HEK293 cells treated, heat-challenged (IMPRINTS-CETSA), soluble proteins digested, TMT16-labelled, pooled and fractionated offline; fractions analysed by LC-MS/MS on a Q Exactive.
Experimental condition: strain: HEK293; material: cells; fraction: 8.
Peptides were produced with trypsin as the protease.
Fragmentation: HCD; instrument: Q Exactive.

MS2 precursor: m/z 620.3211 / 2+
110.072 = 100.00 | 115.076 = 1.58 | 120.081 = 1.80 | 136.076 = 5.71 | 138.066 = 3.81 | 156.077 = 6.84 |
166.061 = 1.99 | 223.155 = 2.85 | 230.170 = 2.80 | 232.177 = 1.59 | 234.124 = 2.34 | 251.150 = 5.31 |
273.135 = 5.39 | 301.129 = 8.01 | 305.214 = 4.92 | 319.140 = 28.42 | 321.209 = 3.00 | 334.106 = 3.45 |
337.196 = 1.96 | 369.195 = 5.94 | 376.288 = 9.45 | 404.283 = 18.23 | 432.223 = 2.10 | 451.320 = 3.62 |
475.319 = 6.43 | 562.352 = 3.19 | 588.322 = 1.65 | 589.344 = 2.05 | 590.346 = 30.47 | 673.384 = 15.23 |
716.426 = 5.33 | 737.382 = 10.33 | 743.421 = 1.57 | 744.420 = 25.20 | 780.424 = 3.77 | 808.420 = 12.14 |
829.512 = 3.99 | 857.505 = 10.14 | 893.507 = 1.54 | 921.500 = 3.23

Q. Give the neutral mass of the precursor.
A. 1238.628 Da, i.e. (m/z − 1.00728) × 2.

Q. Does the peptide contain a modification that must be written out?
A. Yes, namely a TMTpro tag on the N-terminus and oxidation on M4.

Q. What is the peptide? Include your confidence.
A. [TMTpro]-VADM[Oxidation]ALHY
How sure: 99%

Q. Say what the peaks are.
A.
imm H: 110.072
imm Y: 136.076
int(LH-CO): 223.155
int(LH): 251.150
y2-H2O: 301.129
whole tag: 305.214
y2: 319.140
int(ADM[Oxidation]): 334.106
a1: 376.288
b1: 404.283
y3: 432.223
b2: 475.319
a3: 562.352
prec-CH4SO(2+): 588.322
b3: 590.346
b4-CH4SO: 673.384
b4: 737.382
b5-CH4SO: 744.420
a5: 780.424
b5: 808.420
b6-CH4SO: 857.505
a6: 893.507
b6: 921.500

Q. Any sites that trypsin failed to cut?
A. There are none.

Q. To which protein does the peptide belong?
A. T-complex protein 1 subunit theta (CCT8, P50990), residues 297 to 304.

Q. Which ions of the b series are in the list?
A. b1, b2, b3, b4, b5 and b6.